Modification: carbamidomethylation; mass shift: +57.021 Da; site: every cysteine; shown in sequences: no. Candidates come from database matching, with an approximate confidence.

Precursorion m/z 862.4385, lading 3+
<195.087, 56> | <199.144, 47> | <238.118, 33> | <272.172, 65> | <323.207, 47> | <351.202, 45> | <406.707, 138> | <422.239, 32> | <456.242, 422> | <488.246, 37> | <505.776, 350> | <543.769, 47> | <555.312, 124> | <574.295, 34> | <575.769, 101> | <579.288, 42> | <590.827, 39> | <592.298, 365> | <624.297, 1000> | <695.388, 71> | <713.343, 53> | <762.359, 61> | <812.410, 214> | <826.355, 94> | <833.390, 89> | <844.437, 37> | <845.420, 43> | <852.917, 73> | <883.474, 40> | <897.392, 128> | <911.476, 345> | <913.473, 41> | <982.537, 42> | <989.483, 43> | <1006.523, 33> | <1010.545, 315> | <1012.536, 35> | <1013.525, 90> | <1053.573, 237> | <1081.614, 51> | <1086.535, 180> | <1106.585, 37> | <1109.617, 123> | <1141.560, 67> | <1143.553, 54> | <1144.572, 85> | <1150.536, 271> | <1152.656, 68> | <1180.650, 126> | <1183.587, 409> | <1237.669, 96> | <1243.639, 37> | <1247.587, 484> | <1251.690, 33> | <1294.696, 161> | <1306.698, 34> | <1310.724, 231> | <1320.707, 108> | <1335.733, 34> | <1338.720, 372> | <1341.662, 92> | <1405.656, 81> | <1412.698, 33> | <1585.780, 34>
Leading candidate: CRPGELVVVVAGTPPGVAGM[Oxidation]TNTMR
ID confidence: about even, 60%
Other contenders: CRPGELVVVVAGTPPGVAGMTNTM[Oxidation]R (less likely, 30%)
Measured neutral mass: 2584.294 Da
Assignments for the leading candidate: 624.297 = y12++; 1247.587 = y12+; 456.242 = b8++; 1183.587 = y12-CH4SO+; 1338.720 = b13+; 592.298 = y12-CH4SO++; 505.776 = b9++; 911.476 = b8+; 1010.545 = b9+; 1150.536 = y11+; 1310.724 = a13+; 812.410 = b7+; 1086.535 = y11-CH4SO+; 406.707 = b7++; 897.392 = y8+; 1180.650 = b11+; 555.312 = b10++; 1109.617 = b10+; 1320.707 = b13-H2O+; 575.769 = y11++; 1237.669 = b12+; 826.355 = y7+; 1341.662 = y14-CH4SO+; 833.390 = y8-CH4SO+; 1405.656 = y14+; 1152.656 = a11+; 762.359 = y7-CH4SO+; 713.343 = b6+; 1081.614 = a10+; 199.144 = int VV; 543.769 = y11-CH4SO++; 351.202 = int PPGV; 989.483 = y10-CH4SO+; 590.827 = b11++; 1412.698 = y15-CH4SO+; 422.239 = int PPGVA

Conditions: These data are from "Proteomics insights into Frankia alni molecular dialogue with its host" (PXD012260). The sample under study is from Frankia alni ACN14a. Recorded for this sample: strain: ACN14a. Proteolysis was carried out with trypsin. Acquired on Q Exactive.